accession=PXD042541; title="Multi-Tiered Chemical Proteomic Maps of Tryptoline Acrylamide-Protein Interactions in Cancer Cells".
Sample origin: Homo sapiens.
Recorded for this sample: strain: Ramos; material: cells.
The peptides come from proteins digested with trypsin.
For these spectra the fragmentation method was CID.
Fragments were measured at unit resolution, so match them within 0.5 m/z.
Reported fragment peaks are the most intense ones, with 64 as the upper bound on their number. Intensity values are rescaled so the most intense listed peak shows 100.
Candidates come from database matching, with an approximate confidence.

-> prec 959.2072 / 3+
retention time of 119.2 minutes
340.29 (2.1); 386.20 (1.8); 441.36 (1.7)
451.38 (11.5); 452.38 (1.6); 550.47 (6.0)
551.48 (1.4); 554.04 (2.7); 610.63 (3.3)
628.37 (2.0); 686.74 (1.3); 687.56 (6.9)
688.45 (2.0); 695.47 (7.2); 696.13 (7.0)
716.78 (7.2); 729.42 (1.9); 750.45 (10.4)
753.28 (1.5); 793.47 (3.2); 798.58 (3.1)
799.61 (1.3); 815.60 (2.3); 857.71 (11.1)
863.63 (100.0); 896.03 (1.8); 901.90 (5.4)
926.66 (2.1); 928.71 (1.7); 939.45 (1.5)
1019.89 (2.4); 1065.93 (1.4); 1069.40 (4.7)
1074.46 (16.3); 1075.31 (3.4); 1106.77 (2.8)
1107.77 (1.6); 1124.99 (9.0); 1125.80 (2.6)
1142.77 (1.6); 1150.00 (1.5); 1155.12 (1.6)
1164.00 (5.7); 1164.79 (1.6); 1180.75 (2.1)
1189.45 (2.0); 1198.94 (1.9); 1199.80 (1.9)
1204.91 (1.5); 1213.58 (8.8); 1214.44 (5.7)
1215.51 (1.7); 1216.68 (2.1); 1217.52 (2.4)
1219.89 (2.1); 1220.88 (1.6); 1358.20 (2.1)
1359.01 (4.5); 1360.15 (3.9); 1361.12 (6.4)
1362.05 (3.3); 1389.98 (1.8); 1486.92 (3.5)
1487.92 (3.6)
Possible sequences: {"[Acetyl]-MDPLETPIK[TMTpro]DGILYQQHVK[TMTpro]": "secure, 99%"}
Mods: acetylation on the N-terminus, a TMTpro tag on K9 and a TMTpro tag on K19 | Formula: C118[13C]14H213N27[15N]4O37S | Theoretical neutral mass: 2874.5810 Da | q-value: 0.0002 | Protein's organism: Homo sapiens | Observed mass: 2874.600 Da | Residues whose order the peaks leave open: M1-D2, P3-L4, P7-D10, G11-I12, Y14-Q15
Annotation: 451.38 [y1] | 452.38 [y1+i] | 550.47 [y2] | 551.48 [y2+i] | 554.04 [y6^2] | 610.63 [y7^2] | 687.56 [y3] | 688.45 [y3+i] | 695.47 [y9^2] | 750.45 [y14^3] | 815.60 [y4] | 863.63 [y17^3] | 926.66 [y5-NH3] | 1074.46 [y13^2] | 1106.77 [y6] | 1107.77 [y6+i] | 1124.99 [y14^2] | 1164.00 [b17^2] | 1189.45 [y15^2] | 1213.58 [b18^2] | 1219.89 [y7] | 1220.88 [y7+i] | 1487.92 [y10-NH3]